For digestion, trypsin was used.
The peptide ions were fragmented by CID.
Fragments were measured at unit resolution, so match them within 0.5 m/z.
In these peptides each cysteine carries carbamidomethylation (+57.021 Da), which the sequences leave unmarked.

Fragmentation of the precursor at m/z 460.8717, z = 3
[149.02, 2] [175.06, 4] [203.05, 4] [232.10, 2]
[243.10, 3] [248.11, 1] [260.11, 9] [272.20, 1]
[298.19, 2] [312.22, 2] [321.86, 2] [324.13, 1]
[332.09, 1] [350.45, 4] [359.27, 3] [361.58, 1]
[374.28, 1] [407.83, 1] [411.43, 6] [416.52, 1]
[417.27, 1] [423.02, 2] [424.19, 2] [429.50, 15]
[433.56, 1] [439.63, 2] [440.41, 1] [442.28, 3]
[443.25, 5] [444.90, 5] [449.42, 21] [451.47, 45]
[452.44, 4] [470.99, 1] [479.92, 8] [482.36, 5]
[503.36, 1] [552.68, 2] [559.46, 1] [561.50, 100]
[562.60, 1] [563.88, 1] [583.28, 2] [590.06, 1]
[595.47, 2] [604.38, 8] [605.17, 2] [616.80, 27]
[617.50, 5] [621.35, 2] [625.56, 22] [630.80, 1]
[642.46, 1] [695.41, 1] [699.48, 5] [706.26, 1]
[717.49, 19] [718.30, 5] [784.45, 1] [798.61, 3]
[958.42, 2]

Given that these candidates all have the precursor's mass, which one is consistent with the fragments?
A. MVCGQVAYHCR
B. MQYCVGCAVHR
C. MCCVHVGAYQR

B, namely MQYCVGCAVHR.

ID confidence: almost certain
Peak assignments:
y1	175.06
b2-NH3	243.10
b2	260.11
y2	312.22
y6^2	350.45
y3	411.43
y8^2	479.92
y4	482.36
y9^2	561.50
y10^2	625.56
y6	699.48
y7	798.61